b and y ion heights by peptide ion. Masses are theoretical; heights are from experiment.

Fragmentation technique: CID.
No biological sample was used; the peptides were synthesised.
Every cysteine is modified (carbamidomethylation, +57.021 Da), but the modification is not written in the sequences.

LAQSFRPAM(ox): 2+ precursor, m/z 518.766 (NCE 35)
[166.053] 10 = y1
[185.128] 9 = b2
[237.090] 2 = y2
[313.187] 18 = b3
[334.143] 48 = y3
[400.219] 12 = b4
[426.705] 100 = y7²⁺
[436.243] 5 = b8²⁺
[462.224] 12 = y8²⁺
[490.244] 39 = y4
[547.287] 11 = b5
[637.313] 33 = y5
[703.389] 41 = b6
[724.345] 73 = y6
[852.403] 17 = y7
[871.478] 11 = b8
[923.440] 3 = y8

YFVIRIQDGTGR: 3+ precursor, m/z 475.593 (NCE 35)
[311.139] 15 = b2
[390.210] 1 = y4
[410.207] 5 = b3
[451.744] 5 = y8²⁺
[460.771] 1 = b7²⁺
[505.237] 1 = y5
[508.286] 25 = y9²⁺
[557.820] 100 = y10²⁺
[631.354] 9 = y11²⁺

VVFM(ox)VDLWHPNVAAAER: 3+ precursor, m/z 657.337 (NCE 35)
[199.144] 2 = b2
[346.213] 2 = b3
[414.222] 3 = y8²⁺
[482.752] 8 = y9²⁺
[493.248] 5 = b4
[572.286] 2 = b9²⁺
[575.791] 7 = y10²⁺
[632.333] 5 = y11²⁺
[689.847] 18 = y12²⁺
[739.381] 37 = y13²⁺
[812.899] 28 = y14²⁺
[820.427] 2 = b7
[827.437] 7 = y8
[886.433] 100 = y15²⁺
[935.967] 3 = y16²⁺

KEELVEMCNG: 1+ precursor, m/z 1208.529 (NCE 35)
[387.187] 3 = b3
[481.153] 5 = y4
[500.271] 7 = b4
[599.340] 41 = b5
[610.196] 4 = y5
[709.264] 8 = y6
[728.383] 44 = b6
[822.348] 8 = y7
[859.423] 74 = b7
[951.391] 6 = y8
[1019.454] 63 = b8
[1080.434] 8 = y9
[1133.497] 100 = b9

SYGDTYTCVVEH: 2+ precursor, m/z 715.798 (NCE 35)
[251.103] 22 = b2
[285.119] 6 = y2
[308.124] 9 = b3
[372.671] 2 = y6²⁺
[384.188] 24 = y3
[423.151] 18 = b4
[454.203] 3 = y7²⁺
[483.256] 14 = y4
[504.726] 4 = y8²⁺
[524.199] 25 = b5
[562.240] 2 = y9²⁺
[590.751] 13 = y10²⁺
[643.287] 46 = y5
[672.282] 18 = y11²⁺
[687.262] 43 = b6
[744.334] 100 = y6
[788.310] 11 = b7
[907.398] 77 = y7
[948.340] 3 = b8
[1008.445] 56 = y8
[1047.409] 12 = b9
[1123.472] 19 = y9
[1146.477] 9 = b10
[1180.494] 99 = y10
[1275.520] 20 = b11

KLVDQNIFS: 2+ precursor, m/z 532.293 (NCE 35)
[253.118] 36 = y2
[341.255] 10 = b3
[366.202] 1 = y3
[406.237] 21 = b7²⁺
[456.282] 4 = b4
[480.245] 98 = y4
[584.340] 4 = b5
[608.304] 2 = y5
[698.383] 5 = b6
[723.331] 6 = y6
[811.467] 100 = b7
[822.399] 1 = y7
[958.536] 12 = b8

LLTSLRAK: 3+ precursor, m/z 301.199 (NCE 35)
[227.175] 13 = b2
[287.687] 1 = y5²⁺
[338.211] 100 = y6²⁺
[394.753] 23 = y7²⁺

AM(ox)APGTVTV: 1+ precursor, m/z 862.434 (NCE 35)
[444.191] 1 = b5
[545.239] 8 = b6
[573.324] 97 = y6
[644.361] 100 = y7
[745.355] 21 = b8

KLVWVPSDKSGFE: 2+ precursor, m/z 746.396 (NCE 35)
[242.186] 1 = b2
[295.129] 1 = y2
[341.255] 6 = b3
[385.172] 4 = y7²⁺
[483.232] 1 = y9²⁺
[527.334] 12 = b4
[567.277] 6 = y5
[570.824] 2 = b10²⁺
[599.335] 3 = b11²⁺
[625.806] 2 = y11²⁺
[626.402] 60 = b5
[672.869] 8 = b12²⁺
[682.304] 6 = y6
[723.455] 3 = b6
[769.336] 3 = y7
[866.389] 100 = y8
[925.514] 5 = b8
[965.457] 20 = y9
[1053.609] 4 = b9
[1151.537] 17 = y10
[1197.663] 1 = b11
[1250.605] 10 = y11
[1363.689] 5 = y12

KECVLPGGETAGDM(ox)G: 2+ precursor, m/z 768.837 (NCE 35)
[258.145] 1 = b2
[395.123] 2 = y4
[466.160] 2 = y5
[517.244] 8 = b4
[567.208] 4 = y6
[630.328] 79 = b5
[657.803] 1 = b13²⁺
[696.250] 1 = y7
[727.381] 3 = b6
[731.321] 7 = b14²⁺
[753.272] 1 = y8
[784.402] 1 = b7
[810.293] 3 = y9
[841.424] 1 = b8
[907.346] 100 = y10
[970.466] 6 = b9
[1020.430] 13 = y11
[1071.514] 4 = b10
[1142.551] 7 = b11
[1199.573] 1 = b12
[1314.599] 3 = b13

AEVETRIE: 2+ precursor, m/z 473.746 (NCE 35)
[148.060] 9 = y1
[201.087] 73 = b2
[259.650] 100 = y4²⁺
[261.145] 27 = y2
[300.155] 20 = b3
[343.677] 5 = b6²⁺
[373.706] 48 = y6²⁺
[400.219] 9 = b7²⁺
[417.246] 14 = y3
[429.198] 64 = b4
[438.227] 86 = y7²⁺
[518.293] 23 = y4
[530.246] 5 = b5
[647.336] 55 = y5
[686.347] 23 = b6
[746.404] 73 = y6
[799.431] 34 = b7

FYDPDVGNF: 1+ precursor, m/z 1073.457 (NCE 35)
[426.166] 5 = b3
[436.219] 3 = y4
[638.246] 7 = b5
[648.299] 96 = y6
[737.314] 100 = b6
[763.326] 32 = y7
[794.336] 27 = b7
[908.378] 54 = b8
[926.389] 2 = y8

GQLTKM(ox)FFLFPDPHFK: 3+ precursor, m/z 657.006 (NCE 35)
[294.181] 2 = y2
[299.171] 2 = b3
[370.690] 29 = y6²⁺
[400.219] 2 = b4
[444.224] 24 = y7²⁺
[485.247] 7 = b8²⁺
[500.766] 4 = y8²⁺
[528.293] 35 = y4
[541.789] 38 = b9²⁺
[574.300] 4 = y9²⁺
[615.323] 37 = b10²⁺
[643.320] 4 = y5
[647.835] 11 = y10²⁺
[675.349] 2 = b6
[721.352] 6 = y11²⁺
[740.373] 100 = y6
[785.400] 4 = y12²⁺
[822.418] 3 = b7
[835.924] 10 = y13²⁺
[838.419] 7 = b14²⁺
[887.441] 26 = y7
[892.466] 13 = y14²⁺
[911.953] 10 = b15²⁺
[969.486] 8 = b8
[1000.525] 11 = y8
[1082.570] 18 = b9
[1229.639] 9 = b10